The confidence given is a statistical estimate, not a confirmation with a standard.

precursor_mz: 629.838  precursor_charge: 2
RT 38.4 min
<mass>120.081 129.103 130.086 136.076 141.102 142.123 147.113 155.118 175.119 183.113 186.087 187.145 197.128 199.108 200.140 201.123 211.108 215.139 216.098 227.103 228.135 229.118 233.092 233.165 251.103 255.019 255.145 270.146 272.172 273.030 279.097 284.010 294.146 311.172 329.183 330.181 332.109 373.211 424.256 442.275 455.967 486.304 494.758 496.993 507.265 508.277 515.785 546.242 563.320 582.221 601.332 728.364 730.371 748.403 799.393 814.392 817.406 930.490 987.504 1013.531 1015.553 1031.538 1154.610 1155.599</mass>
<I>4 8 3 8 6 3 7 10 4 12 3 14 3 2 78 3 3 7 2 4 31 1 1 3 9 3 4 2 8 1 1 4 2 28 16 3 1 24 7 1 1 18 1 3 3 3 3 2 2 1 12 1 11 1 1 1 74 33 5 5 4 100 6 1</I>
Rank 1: NITISEDITPR
Est. probability: 99%
Mods: none | Intensity explained: 77% | Bonds covered: 8 of 10 | Protein match: AMSH-like protease (STAMBPL1, Q96FJ0) | Protein's organism: Homo sapiens | Residues whose order the peaks leave open: N1-I2, I8-T9
Annotation: 175.119 (y1) | 272.172 (y2) | 486.304 (y4) | 601.332 (y5) | 730.371 (y6) | 817.406 (y7) | 930.490 (y8) | 1031.538 (y9) | 228.135 (b2) | 329.183 (b3) | 987.504 (b9) | 255.145 (y2-NH3) | 799.393 (y7-H2O) | 1013.531 (y9-H2O) | 507.265 (y9-H2O++) | 211.108 (b2-NH3) | 311.172 (b3-H2O) | 424.256 (b4-H2O) | 200.140 (a2) | 183.113 (internal IS-H2O) | 187.145 (internal IT-CO) | 197.128 (internal IT-H2O) | 199.108 (internal TP) | 201.123 (internal IS) | 215.139 (internal IT) | 229.118 (internal DI) | 332.109 (internal SED)

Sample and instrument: Source species: Homo sapiens. Peptide fragmentation: HCD.